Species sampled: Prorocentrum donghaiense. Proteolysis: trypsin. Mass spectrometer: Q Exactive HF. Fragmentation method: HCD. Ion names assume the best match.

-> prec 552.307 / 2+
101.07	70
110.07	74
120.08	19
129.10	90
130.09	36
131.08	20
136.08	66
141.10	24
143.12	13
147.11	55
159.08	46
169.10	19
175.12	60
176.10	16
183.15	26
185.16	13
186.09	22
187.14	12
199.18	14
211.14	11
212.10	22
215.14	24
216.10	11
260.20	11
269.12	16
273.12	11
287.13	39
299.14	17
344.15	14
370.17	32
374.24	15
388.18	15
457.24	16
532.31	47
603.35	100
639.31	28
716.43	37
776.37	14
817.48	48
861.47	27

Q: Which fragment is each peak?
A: y1 +K = 147.11, y2 +I = 260.20, y3 +N = 374.24, y5 +GT = 532.31, y6 +A = 603.35, y7 +I = 716.43, y8 +T = 817.48, b2 +TG = 159.08, b3 +Q = 287.13, b4 +T = 388.18, y1-H2O = 129.10, y1-NH3 = 130.09, b3-H2O = 269.12, b4-H2O = 370.17, a2 = 131.08, internal GQ = 186.09, internal TI-CO = 187.14, internal TI = 215.14, internal TN = 216.10, internal GTN = 273.12, internal AGTN = 344.15, immonium Q = 101.07

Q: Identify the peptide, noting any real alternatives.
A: TGQTIAGTNIK
Reliability: 99%

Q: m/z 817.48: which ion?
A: Peak at m/z 817.48, assigned y8: the last 8 residues (TIAGTNIK), charge 1+.

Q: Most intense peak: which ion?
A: The peak at m/z 603.35 is assigned to y6, which represents the last 6 residues (AGTNIK), charge 1+.